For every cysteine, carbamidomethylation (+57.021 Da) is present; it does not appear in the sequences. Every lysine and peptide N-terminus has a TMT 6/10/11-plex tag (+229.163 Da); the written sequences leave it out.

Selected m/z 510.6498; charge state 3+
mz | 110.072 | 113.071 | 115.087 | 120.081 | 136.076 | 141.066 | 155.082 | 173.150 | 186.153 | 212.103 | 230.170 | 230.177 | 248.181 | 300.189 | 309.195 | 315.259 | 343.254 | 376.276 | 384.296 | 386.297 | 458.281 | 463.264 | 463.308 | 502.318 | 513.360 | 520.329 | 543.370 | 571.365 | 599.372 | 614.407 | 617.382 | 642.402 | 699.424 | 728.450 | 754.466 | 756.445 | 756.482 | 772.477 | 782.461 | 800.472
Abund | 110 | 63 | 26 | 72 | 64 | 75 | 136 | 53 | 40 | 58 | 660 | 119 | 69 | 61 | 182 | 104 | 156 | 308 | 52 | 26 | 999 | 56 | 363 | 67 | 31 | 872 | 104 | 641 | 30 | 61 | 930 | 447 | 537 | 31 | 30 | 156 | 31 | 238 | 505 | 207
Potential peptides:
  LDLAGTLPGSK, confident
Mods: only the fixed ones
Elemental formula: C63[13C]8H122N14[15N]2O20
Calculated mass: 1528.9230 Da
Error: +3.0 ppm
Matched intensity: 87%
Backbone bonds with an ion: 10 of 10
Precursor neutral mass: 1528.928 Da
Residues the ladder does not order: none
Fragment annotation:
internal-PG 155.08
intact tag 230.17
y4-H2O++ 300.19
y4++ 309.20
a1 315.26
b1 343.25
y1 376.28
b2 458.28
y2 463.31
y3-H2O 502.32
y3 520.33
a3 543.37
b3 571.37
y4-H2O 599.37
a4 614.41
y4 617.38
b4 642.40
b5 699.42
a6 772.48
b6-H2O 782.46
b6 800.47

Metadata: Origin (species): Homo sapiens. Protease: trypsin. Acquired on Q Exactive HF with HCD.